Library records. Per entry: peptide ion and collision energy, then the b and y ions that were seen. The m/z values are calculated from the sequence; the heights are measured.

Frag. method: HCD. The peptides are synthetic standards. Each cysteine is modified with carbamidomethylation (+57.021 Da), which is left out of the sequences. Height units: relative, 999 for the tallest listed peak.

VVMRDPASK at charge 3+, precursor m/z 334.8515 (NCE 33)
147.113 669 y1
199.144 80 b2
234.145 999 y2
305.182 260 y3
337.185 50 y6^2
402.235 789 y4
402.705 160 y7^2
452.239 120 y8^2
517.262 60 y5
601.313 70 b5
673.363 110 y6
804.403 140 y7

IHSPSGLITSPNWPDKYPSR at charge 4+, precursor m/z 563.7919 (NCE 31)
175.119 90 y1
251.150 150 b2
325.685 20 y5^2
338.182 160 b3
346.690 60 b7^2
359.204 150 y3
403.232 30 b8^2
420.544 60 y10^3
431.725 40 y7^2
453.756 50 b9^2
522.267 90 y4
524.764 100 y8^2
579.289 330 b6
581.786 60 y9^2
630.312 999 y10^2
650.362 130 y5
673.828 559 y11^2
692.373 789 b7
724.352 929 y12^2
765.389 40 y6
780.894 170 y13^2
805.457 110 b8
862.442 549 y7
1048.521 90 y8
1162.564 50 y9
1259.617 40 y10

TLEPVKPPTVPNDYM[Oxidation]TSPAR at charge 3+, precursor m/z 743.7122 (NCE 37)
175.119 160 y1
215.139 999 b2
246.156 20 y2
343.209 290 y3
344.182 160 b3
421.197 10 y7^2
430.241 290 y4
441.234 50 b4
531.289 460 y5
540.303 50 b5
584.259 330 y10^2
633.793 10 y11^2
668.398 30 b6
678.324 200 y6
732.843 50 y13^2
765.451 30 b7
781.369 440 y14^2
841.387 200 y7
845.417 50 y15^2
956.414 150 y8
963.551 70 b9
1062.619 70 b10
1070.457 180 y9
1167.510 390 y10
1266.578 20 y11
1367.626 20 y12
1464.679 70 y13
1561.732 110 y14

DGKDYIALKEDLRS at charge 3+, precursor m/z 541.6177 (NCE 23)
173.056 17 b2
301.151 52 b3
374.203 189 y6^2
375.235 878 y3
382.185 52 b7^2
416.178 69 b4
430.745 103 y7^2
466.264 86 y8^2
490.262 69 y4
522.806 34 y9^2
567.295 155 b10^2
579.241 34 b5
604.338 138 y10^2
619.305 327 y5
624.809 999 b11^2
661.851 431 y11^2
692.325 69 b6
725.899 34 y12^2
747.400 121 y6
754.409 34 y13^2
763.362 138 b7
860.484 34 y7
876.446 138 b8

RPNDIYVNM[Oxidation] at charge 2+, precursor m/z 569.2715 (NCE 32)
166.053 569 y1
254.161 30 b2
280.096 549 y2
298.661 20 b5^2
368.204 10 b3
379.165 50 y3
380.193 30 b6^2
429.727 10 b7^2
483.231 450 b4
542.228 20 y4
596.315 519 b5
759.378 999 b6
858.447 599 b7
972.490 330 b8

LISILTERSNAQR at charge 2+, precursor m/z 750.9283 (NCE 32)
175.119 999 y1
227.175 460 b2
314.207 529 b3
366.199 370 y6^2
427.292 130 b4
481.244 60 y8^2
488.258 60 y4
537.786 80 y9^2
575.290 230 y5
594.328 60 y10^2
637.844 130 y11^2
694.386 380 y12^2
731.391 90 y6
961.481 70 y8
1074.565 70 y9
1326.738 210 b12

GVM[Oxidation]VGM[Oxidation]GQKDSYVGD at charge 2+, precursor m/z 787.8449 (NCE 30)
134.045 100 y1
157.097 340 b2
191.066 260 y2
290.135 260 y3
304.133 999 b3
403.201 110 b4
453.198 40 y4
460.222 80 b5
518.234 60 b10^2
561.750 160 b11^2
607.258 60 b6
643.281 90 b12^2
783.352 100 y7
792.338 60 b8
911.411 30 y8
968.432 110 y9
1035.460 50 b10
1115.467 50 y10
1122.492 140 b11
1172.489 230 y11
1271.557 130 y12
1285.555 210 b12